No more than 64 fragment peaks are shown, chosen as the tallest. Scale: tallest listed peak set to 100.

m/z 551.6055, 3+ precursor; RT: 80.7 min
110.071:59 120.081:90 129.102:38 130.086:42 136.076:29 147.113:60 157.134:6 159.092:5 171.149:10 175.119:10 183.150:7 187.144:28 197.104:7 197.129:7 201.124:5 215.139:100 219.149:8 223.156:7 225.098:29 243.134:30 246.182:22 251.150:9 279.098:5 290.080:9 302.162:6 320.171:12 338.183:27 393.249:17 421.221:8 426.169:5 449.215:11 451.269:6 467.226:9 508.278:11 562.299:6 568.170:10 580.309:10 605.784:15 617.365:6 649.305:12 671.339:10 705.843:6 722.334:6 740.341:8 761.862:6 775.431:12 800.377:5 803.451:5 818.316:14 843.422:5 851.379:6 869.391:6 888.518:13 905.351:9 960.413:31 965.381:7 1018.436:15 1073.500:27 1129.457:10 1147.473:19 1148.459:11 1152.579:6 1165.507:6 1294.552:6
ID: LELSHLC[Carbamidomethyl]EYDFVK [near certain, 99%]
Precursor mass error: +1.9 ppm
Matched intensity: 74%
Protein: Mannan-binding lectin serine protease 2 (MASP2, O00187)
Organism: Homo sapiens
Measured neutral mass: 1651.795 Da
Residues whose order the peaks leave open: L1-E2
Fragment ions:
immonium H	110.071
immonium F	120.081
y1-H2O	129.102
y1-NH3	130.086
immonium Y	136.076
y1	147.113
int(SH-CO)	197.104
y3 2+	197.129
int(LS)	201.124
a2	215.139
int(HL-CO)	223.156
int(SH)	225.098
b2	243.134
y2	246.182
int(HL)	251.150
int(YD)	279.098
int(C[Carbamidomethyl]E)	290.080
int(LSH-H2O)	320.171
int(LSH)	338.183
y3	393.249
int(YDF)	426.169
int(LSHL)	451.269
int(ELSH)	467.226
y4	508.278
b5-H2O	562.299
int(C[Carbamidomethyl]EYD)	568.170
b5	580.309
y9 2+	605.784
y10 2+	649.305
y5	671.339
y11 2+	705.843
y6	800.377
y7	960.413
y8	1073.500

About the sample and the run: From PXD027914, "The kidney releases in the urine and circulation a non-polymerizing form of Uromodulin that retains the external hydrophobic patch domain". Organism of origin: Homo sapiens. Sample conditions: material: urine; method: Orbitrap Exploris 480, FAIMS 3 compensation voltages, 180 min gradient. The protein sample was treated with trypsin for digestion. The technique used to fragment the peptides was HCD.